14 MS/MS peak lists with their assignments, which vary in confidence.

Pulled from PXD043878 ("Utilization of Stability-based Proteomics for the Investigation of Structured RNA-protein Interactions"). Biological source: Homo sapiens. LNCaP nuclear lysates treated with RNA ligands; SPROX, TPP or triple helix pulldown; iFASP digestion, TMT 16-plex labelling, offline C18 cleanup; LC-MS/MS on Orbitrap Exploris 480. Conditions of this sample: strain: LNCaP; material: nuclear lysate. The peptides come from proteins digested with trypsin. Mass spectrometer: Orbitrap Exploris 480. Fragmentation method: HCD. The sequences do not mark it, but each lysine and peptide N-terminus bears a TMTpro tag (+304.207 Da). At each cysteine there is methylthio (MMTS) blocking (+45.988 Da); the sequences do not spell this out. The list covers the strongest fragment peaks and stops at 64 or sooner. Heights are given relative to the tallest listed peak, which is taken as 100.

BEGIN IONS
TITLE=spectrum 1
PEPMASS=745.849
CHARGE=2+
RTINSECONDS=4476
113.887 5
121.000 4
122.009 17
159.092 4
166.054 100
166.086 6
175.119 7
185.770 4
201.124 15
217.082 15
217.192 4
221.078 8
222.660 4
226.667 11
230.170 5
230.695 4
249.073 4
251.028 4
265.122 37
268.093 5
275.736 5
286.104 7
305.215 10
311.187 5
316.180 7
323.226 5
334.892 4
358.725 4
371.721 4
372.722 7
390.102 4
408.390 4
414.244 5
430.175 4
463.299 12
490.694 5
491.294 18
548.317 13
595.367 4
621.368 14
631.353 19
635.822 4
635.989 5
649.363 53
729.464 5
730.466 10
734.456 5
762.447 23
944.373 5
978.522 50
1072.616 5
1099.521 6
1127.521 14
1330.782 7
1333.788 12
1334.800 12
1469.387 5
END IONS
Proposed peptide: WGTLTDCVVM[Oxidation]
Reliability: 0.99
What each peak is: 159.092: imm. W, 166.054: y1, 201.124: y2-CH4SO, 217.082: internal TD, 221.078: internal CV-CO, 249.073: internal CV, 265.122: y2, 305.215: whole tag, 463.299: a1, 491.294: b1, 548.317: b2, 621.368: a3, 631.353: b3-H2O, 649.363: b3, 734.456: a4, 762.447: b4, 978.522: b6, 1099.521: a7, 1127.521: b7

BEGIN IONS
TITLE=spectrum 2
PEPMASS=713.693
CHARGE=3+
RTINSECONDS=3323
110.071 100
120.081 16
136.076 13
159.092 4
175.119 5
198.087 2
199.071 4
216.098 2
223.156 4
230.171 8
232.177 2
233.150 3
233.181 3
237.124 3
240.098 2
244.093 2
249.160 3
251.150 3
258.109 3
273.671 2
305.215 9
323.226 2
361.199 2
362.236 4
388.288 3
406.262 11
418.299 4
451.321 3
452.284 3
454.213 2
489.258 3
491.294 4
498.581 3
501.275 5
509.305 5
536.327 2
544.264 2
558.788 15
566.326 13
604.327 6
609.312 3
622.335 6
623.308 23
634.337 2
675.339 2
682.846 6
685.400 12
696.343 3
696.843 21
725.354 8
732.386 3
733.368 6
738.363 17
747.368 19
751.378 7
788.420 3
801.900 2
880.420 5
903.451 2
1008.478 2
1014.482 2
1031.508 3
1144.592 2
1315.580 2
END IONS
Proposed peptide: CKDDEFTHLYTL
Reliability: 0.99
What each peak is: 110.071: imm. H, 120.081: imm. F, 136.076: imm. Y, 223.156: internal HL-CO, 233.150: y2, 251.150: internal HL, 305.215: whole tag, 454.213: b1, 501.275: b3 2+, 558.788: b4 2+, 623.308: b5 2+, 696.843: b6 2+, 738.363: b7-H2O 2+, 747.368: b7 2+

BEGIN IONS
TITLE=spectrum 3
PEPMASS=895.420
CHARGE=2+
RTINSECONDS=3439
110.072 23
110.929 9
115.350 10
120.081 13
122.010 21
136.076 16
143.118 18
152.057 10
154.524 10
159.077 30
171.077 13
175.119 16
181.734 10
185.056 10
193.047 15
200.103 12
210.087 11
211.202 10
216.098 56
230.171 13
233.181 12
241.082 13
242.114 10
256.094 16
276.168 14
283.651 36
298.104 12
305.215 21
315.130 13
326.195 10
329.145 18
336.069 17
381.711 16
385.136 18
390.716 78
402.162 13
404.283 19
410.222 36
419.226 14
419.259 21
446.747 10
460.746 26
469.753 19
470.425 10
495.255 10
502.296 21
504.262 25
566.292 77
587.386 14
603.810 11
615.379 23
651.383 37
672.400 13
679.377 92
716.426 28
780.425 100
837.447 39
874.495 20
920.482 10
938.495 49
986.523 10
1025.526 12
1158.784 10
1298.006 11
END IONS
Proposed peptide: NM[Oxidation]ITGTSQADCAVL
Reliability: 0.99
What each peak is: 305.215: whole tag, 315.130: internal QAD, 336.069: internal ADC, 402.162: internal SQAD, 419.259: b1, 502.296: b2-CH4SO, 566.292: b2, 615.379: b3-CH4SO, 651.383: a3, 679.377: b3, 716.426: b4-CH4SO, 780.425: b4, 837.447: b5, 874.495: b6-CH4SO, 920.482: b6-H2O, 938.495: b6, 1025.526: b7

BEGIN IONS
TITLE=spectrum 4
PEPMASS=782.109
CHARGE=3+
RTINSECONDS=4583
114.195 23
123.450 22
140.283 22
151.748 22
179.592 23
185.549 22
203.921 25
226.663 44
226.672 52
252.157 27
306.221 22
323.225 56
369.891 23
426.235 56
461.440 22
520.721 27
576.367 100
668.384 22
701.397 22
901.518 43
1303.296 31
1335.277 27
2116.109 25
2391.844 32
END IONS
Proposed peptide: AVTPPMPLLTPATPGGLPPAAA
Reliability: 0.60
What each peak is: 426.235: y5, 576.367: b3, 901.518: b6

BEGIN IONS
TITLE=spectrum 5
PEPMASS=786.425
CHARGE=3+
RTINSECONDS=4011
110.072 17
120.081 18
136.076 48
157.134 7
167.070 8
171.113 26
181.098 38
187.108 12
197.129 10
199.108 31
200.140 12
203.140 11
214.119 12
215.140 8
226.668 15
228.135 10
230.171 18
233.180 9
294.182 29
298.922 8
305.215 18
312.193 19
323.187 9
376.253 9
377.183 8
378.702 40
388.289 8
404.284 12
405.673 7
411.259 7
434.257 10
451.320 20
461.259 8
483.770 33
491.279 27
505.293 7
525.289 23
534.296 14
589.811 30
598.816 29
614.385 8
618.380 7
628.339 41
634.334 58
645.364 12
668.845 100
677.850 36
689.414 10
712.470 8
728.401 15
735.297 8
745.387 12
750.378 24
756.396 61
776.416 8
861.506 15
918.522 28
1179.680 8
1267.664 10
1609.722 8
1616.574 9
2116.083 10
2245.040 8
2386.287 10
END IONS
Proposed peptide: ADHQPLTEASYVNLPTIAL
Reliability: 0.99
What each peak is: 110.072: imm. H, 136.076: imm. Y, 171.113: internal PT-CO, 181.098: internal PT-H2O, 197.129: internal LT-H2O, 199.108: internal PT, 200.140: internal NL-CO, 203.140: y2, 214.119: internal VN, 215.140: internal LT, 228.135: internal NL, 294.182: internal PLT-H2O, 305.215: whole tag, 312.193: internal PLT, 376.253: b1, 377.183: internal YVN, 378.702: b4 2+, 483.770: b6 2+, 491.279: b2, 525.289: b7-H2O 2+, 534.296: b7 2+, 589.811: b8-H2O 2+, 598.816: b8 2+, 628.339: b3, 634.334: b9 2+, 668.845: b10-H2O 2+, 677.850: b10 2+, 728.401: a4, 750.378: b11-H2O 2+, 756.396: b4, 1267.664: b9

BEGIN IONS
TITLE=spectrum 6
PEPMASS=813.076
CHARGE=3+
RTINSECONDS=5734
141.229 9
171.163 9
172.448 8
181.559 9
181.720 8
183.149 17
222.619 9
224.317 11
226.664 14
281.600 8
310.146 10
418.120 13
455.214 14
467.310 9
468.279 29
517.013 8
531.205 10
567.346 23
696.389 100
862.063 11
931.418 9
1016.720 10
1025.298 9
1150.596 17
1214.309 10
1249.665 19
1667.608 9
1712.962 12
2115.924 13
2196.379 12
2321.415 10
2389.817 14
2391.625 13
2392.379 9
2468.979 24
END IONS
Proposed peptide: YVEPIEDVPCGNIVGLVGVD
Reliability: 0.90
What each peak is: 418.120: internal PCGN, 455.214: internal PIED, 468.279: b1, 531.205: internal PCGNI, 567.346: b2, 696.389: b3, 1150.596: b7, 1249.665: b8

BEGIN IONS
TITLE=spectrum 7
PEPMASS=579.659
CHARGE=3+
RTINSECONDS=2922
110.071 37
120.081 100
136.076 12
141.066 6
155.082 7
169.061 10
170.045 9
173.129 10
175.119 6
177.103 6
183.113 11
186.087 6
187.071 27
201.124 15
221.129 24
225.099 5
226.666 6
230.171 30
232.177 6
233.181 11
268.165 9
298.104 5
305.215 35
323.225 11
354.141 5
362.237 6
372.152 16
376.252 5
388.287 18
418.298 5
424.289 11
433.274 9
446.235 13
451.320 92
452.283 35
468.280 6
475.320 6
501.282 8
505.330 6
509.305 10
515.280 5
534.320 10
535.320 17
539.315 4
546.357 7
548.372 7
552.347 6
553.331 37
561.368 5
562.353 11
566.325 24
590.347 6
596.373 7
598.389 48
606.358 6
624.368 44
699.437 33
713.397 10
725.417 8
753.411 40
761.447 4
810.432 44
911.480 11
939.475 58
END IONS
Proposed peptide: FTAEGEVTFK
Reliability: 0.99
What each peak is: 120.081: imm. F, 169.061: internal EG-H2O, 173.129: internal VT-CO, 183.113: internal VT-H2O, 187.071: internal EG, 201.124: internal VT, 305.215: whole tag, 424.289: a1, 451.320: y1, 452.283: b1, 535.320: b2-H2O, 553.331: b2, 596.373: a3, 598.389: y2, 606.358: b3-H2O, 624.368: b3, 699.437: y3, 725.417: a4, 753.411: b4, 810.432: b5, 911.480: a6, 939.475: b6

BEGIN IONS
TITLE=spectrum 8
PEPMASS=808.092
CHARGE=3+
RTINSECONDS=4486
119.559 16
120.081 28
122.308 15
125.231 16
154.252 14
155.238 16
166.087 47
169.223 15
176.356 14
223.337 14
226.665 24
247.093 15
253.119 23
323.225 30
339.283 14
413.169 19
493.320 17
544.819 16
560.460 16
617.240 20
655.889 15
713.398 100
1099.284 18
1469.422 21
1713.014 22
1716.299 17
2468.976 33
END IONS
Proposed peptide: EKFPEADPYEIIESF
Reliability: 0.80
What each peak is: 120.081: imm. F, 166.087: y1, 253.119: y2, 413.169: internal PEAD, 655.889: b6 2+, 713.398: b7 2+

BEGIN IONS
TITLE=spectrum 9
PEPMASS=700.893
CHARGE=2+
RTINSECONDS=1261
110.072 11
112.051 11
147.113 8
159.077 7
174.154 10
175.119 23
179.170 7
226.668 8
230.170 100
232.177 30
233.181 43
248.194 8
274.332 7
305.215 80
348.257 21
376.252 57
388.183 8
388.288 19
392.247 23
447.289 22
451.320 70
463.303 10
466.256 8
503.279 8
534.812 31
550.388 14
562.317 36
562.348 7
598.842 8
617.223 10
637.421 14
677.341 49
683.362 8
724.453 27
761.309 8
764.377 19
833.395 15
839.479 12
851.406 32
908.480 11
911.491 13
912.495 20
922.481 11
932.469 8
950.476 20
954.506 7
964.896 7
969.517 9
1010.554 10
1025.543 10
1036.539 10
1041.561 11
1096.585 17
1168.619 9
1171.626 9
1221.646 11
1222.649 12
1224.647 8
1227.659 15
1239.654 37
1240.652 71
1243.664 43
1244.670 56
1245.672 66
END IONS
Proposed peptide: AADDSSVK
Reliability: 0.99
What each peak is: 305.215: whole tag, 348.257: a1, 376.252: b1, 447.289: b2, 451.320: y1, 550.388: y2, 562.317: b3, 637.421: y3, 677.341: b4, 724.453: y4, 764.377: b5, 833.395: b6-H2O, 839.479: y5, 851.406: b6, 922.481: a7, 932.469: b7-H2O, 950.476: b7, 954.506: y6, 1025.543: y7

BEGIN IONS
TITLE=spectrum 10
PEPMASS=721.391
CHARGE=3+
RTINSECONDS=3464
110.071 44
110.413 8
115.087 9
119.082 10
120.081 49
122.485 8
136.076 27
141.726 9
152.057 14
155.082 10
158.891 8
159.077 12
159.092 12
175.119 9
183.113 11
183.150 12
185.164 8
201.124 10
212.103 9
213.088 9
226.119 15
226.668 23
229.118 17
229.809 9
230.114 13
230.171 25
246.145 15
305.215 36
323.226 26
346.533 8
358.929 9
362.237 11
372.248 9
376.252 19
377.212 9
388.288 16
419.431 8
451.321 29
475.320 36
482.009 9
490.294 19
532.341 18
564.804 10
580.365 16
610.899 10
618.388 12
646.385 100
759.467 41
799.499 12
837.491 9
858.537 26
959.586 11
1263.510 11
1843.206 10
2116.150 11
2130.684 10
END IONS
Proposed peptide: AVGNIVTGTDEQTQVVLN
Reliability: 0.90
What each peak is: 229.118: y2-NH3, 246.145: y2, 305.215: whole tag, 376.252: b1, 475.320: b2, 532.341: b3, 618.388: a4, 646.385: b4, 759.467: b5, 858.537: b6, 959.586: b7

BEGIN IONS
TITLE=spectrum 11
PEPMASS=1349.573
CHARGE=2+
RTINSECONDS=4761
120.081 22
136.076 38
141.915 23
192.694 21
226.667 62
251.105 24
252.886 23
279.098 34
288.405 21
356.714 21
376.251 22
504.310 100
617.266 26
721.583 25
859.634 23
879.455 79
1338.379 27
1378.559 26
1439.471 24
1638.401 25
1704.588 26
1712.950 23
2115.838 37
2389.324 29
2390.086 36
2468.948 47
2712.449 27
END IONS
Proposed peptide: AQPYDPNFYDETYDYGGFTM
Reliability: 0.60
What each peak is: 120.081: imm. F, 136.076: imm. Y, 251.105: y2, 376.251: b1, 504.310: b2, 879.455: b5

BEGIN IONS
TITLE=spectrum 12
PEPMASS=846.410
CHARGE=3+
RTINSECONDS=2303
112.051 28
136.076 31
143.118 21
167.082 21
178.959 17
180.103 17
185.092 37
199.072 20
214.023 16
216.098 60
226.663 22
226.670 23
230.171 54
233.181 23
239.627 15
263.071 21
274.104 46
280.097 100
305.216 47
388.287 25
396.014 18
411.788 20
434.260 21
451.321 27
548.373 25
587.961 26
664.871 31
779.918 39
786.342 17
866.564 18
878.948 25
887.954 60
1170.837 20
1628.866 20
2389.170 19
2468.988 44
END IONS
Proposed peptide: EKPSYDTETDPSEGLM[Oxidation]N
Reliability: 0.90
What each peak is: 136.076: imm. Y, 216.098: y2-CH4SO, 263.071: y2-NH3, 274.104: internal SEG, 280.097: y2, 305.216: whole tag, 434.260: b1, 664.871: b6 2+, 779.918: b8 2+, 866.564: b2, 878.948: b10-H2O 2+, 887.954: b10 2+

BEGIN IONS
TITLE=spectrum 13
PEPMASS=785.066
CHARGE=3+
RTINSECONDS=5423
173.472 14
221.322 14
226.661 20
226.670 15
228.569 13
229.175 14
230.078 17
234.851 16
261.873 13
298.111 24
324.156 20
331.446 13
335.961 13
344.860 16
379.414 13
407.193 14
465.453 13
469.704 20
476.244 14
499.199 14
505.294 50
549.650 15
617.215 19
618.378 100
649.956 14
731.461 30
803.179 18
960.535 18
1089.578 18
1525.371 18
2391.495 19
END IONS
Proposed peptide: EAILNDEIYCPPETAVLL
Reliability: 0.90
What each peak is: 324.156: internal PPE, 505.294: b2, 618.378: b3, 731.461: b4, 960.535: b6, 1089.578: b7

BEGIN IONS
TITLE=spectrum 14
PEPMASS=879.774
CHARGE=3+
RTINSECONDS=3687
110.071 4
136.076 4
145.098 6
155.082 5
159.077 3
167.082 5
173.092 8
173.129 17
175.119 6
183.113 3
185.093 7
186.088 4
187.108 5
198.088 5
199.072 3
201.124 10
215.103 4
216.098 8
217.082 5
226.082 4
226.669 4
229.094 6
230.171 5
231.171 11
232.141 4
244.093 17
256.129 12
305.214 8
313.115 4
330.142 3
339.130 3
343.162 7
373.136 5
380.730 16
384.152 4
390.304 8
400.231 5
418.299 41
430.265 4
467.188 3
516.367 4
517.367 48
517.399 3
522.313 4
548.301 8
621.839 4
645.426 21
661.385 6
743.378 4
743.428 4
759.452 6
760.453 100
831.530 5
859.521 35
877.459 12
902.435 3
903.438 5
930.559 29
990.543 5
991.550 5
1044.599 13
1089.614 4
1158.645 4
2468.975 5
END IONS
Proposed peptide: LVQDVANNTNEEAGDGTTTATVL
Reliability: 0.90
What each peak is: 145.098: internal TA-CO, 155.082: internal TA-H2O, 159.077: internal GT, 173.092: internal TA, 173.129: internal TV-CO, 183.113: internal TV-H2O, 186.088: internal AN, 187.108: internal DV-CO, 198.088: internal NT-H2O, 201.124: internal TV, 215.103: internal DV, 216.098: internal NT, 229.094: internal NN, 231.171: y2, 244.093: internal QD, 305.214: whole tag, 330.142: internal NNT, 343.162: internal VQD, 373.136: internal NEE, 390.304: a1, 418.299: b1, 517.367: b2, 645.426: b3, 743.428: b4-NH3, 760.453: b4, 831.530: a5, 859.521: b5, 930.559: b6, 1044.599: b7, 1158.645: b8